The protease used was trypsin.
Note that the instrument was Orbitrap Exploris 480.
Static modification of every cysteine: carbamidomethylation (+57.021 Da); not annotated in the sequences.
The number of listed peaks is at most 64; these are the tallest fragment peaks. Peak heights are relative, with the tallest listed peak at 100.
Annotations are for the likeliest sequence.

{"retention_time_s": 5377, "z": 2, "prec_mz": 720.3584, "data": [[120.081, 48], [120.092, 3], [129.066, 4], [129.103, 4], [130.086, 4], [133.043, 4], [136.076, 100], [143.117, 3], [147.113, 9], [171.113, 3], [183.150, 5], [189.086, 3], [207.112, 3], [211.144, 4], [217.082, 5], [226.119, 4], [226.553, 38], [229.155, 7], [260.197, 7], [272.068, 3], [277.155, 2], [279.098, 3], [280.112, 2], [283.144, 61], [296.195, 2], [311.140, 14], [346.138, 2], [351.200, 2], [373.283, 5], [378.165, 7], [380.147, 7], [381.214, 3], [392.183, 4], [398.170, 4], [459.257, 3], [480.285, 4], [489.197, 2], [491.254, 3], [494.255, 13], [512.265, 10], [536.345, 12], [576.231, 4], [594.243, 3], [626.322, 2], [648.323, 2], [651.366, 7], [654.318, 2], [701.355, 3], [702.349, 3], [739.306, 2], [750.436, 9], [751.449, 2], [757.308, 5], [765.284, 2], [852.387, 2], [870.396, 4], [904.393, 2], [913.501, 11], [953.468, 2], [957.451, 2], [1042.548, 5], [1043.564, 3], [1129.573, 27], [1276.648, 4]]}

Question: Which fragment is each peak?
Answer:
- 147.113: y1 +K
- 260.197: y2 +I
- 373.283: y3 +L
- 536.345: y4 +Y
- 651.366: y5 +D
- 750.436: y6 +V
- 913.501: y7 +Y
- 1042.548: y8 +E
- 1129.573: y9 +S
- 1276.648: y10 +F
- 311.140: b2 +YF
- 398.170: b3 +S
- 129.103: y1-18
- 130.086: y1-17
- 283.144: a2
- 189.086: int(SE-28)
- 217.082: int(SE)
- 277.155: int(YL)
- 279.098: int(DY)
- 378.165: int(YVD)
- 380.147: int(SEY)
- 392.183: int(EYV)
- 491.254: int(VDYL)
- 120.081: immonium F
- 136.076: immonium Y

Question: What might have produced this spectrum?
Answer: YFSEYVDYLIK, 99%

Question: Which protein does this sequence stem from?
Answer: Ferredoxin (CBS1_01760, A0ABX5QQ45), residues 148 to 158.

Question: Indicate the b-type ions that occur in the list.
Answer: b2 and b3.

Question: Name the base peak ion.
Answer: The annotation at m/z 136.076 is immonium Y, which stands for the immonium ion of tyrosine.